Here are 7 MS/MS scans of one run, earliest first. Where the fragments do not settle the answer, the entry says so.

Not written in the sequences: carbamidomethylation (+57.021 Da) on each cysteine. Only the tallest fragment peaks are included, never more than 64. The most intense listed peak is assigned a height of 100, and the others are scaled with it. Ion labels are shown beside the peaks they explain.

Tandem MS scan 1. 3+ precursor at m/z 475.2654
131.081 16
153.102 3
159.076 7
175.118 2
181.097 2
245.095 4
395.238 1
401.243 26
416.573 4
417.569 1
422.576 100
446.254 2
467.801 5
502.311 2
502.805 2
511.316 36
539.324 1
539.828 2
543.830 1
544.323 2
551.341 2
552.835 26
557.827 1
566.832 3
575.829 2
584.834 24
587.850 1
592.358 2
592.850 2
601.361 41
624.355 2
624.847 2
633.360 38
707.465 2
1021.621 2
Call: no confident match

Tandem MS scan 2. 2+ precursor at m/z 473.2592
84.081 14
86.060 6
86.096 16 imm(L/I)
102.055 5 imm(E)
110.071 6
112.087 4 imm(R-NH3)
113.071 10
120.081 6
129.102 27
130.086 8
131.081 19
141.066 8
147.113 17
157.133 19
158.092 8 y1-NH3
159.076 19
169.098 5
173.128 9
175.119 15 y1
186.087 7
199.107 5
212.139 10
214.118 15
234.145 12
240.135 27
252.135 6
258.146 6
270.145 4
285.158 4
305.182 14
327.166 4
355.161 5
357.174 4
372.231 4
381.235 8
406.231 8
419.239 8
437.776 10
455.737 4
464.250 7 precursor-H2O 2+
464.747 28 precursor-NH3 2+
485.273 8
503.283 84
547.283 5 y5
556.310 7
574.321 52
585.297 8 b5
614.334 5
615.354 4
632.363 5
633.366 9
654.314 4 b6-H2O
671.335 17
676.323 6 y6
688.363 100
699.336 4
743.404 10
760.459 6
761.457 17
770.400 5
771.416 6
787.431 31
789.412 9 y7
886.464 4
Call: RLEGESVR, probability 0.90
Probably co-isolated: GTVNAPTASK, 2+, precursor 473.25. Ions: 147.113 is y1; 159.076 is b2; 234.145 is y2; 258.146 is b3; 305.182 is y3; 406.231 is y4; 503.283 is y5; 574.321 is y6; 688.363 is y7; 787.431 is y8

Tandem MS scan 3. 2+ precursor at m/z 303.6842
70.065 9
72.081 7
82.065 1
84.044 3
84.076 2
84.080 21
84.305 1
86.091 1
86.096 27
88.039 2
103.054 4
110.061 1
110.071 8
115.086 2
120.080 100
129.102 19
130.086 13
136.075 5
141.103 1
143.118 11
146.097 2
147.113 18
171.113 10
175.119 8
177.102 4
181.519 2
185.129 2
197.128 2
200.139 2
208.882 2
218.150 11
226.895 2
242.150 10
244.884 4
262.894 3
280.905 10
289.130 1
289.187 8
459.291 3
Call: unknown

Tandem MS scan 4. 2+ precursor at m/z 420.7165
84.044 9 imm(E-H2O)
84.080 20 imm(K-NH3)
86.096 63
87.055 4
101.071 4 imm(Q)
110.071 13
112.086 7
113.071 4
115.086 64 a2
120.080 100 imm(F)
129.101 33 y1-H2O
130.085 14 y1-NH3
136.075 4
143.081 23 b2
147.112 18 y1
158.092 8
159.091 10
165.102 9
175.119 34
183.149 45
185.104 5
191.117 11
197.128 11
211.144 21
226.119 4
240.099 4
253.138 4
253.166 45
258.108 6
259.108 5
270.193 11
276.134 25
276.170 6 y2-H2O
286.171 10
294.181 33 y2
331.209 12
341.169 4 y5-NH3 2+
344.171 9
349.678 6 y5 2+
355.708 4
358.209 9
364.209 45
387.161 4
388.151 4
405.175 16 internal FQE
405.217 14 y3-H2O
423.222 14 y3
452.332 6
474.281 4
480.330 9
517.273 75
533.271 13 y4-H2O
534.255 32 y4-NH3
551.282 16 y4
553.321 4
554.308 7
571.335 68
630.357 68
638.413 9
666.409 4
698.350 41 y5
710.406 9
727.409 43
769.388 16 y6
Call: AAFQEFK, probability 0.98

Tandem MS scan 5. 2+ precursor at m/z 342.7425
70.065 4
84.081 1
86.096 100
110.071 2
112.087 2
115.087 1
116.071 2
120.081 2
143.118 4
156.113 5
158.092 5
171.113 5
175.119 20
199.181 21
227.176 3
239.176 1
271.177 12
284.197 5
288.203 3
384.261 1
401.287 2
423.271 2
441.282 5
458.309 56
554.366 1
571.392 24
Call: not identified

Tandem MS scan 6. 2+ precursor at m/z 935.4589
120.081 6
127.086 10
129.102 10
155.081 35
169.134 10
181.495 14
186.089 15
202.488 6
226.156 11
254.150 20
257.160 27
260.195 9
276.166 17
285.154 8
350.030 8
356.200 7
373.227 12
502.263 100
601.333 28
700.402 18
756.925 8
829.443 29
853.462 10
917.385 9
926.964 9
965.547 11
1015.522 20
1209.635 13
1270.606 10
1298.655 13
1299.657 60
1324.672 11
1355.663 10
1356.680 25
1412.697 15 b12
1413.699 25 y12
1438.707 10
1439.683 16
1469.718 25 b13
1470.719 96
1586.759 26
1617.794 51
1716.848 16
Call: NEGRREEEVVDVGEPR, probability 0.55
Probably co-isolated: GPVFGGGPWWEVVPETR, 2+, precursor 935.46. Ions: 155.081 is b2; 254.150 is b3; 276.166 is y2; 502.263 is y4; 601.333 is y5; 700.402 is y6; 829.443 is y7; 1015.522 is y8; 1298.655 is y10

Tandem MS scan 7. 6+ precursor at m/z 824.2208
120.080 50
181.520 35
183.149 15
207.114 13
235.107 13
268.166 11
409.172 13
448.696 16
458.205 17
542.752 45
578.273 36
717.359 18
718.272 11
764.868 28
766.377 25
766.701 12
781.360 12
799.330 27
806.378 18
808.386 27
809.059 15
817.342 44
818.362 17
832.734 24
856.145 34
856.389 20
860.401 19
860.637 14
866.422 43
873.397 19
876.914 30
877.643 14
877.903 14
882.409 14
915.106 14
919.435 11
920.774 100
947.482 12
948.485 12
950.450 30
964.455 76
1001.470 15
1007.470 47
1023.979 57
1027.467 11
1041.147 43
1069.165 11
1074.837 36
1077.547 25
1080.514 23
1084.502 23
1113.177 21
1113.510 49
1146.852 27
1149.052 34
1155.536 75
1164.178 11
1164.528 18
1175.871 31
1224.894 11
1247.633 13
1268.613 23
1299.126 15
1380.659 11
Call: unknown

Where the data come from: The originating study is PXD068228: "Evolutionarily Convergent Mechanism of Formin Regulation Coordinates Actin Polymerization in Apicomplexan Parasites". The sample under study is from Toxoplasma gondii ME49. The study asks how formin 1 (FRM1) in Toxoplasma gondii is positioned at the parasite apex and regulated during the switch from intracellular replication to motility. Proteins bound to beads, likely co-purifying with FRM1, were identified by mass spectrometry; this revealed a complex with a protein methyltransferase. Experimental condition: strain: ME49; extract: in-gel tryptic digest. Proteolysis: trypsin. Spectra from Orbitrap Eclipse.